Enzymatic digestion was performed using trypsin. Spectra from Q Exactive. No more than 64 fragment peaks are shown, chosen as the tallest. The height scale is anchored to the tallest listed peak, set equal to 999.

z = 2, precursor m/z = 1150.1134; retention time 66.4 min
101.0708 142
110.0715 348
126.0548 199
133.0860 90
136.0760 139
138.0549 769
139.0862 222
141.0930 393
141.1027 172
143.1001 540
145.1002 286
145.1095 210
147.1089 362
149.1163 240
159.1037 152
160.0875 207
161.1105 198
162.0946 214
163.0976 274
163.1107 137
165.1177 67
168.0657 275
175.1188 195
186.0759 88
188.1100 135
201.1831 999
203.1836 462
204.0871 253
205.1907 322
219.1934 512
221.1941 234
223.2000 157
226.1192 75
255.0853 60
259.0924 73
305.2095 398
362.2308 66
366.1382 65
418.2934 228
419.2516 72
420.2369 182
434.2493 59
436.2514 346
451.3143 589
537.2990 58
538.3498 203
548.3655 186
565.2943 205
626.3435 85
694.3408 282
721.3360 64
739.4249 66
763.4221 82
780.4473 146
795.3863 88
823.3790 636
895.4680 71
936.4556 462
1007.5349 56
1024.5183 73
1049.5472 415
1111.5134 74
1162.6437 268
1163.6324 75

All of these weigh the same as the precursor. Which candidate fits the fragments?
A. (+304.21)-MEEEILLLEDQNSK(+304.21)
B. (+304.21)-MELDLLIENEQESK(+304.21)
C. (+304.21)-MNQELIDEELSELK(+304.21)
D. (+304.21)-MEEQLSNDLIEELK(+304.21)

A - (+304.21)-MEEEILLLEDQNSK(+304.21). Series b and y, matched ions: 12 for A, 4 for B, 2 for C and 5 for D.

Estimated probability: 99%
Peak identities:
823.38: b4
451.31: y1
936.46: b5
1049.55: b6
305.21: intact tag
436.25: b1
694.34: b3
1162.64: b7
565.29: b2
538.35: y2
780.45: y4
101.07: imm(Q)
795.39: a4
763.42: y4-NH3
1024.52: y6
895.47: y5
537.30: a2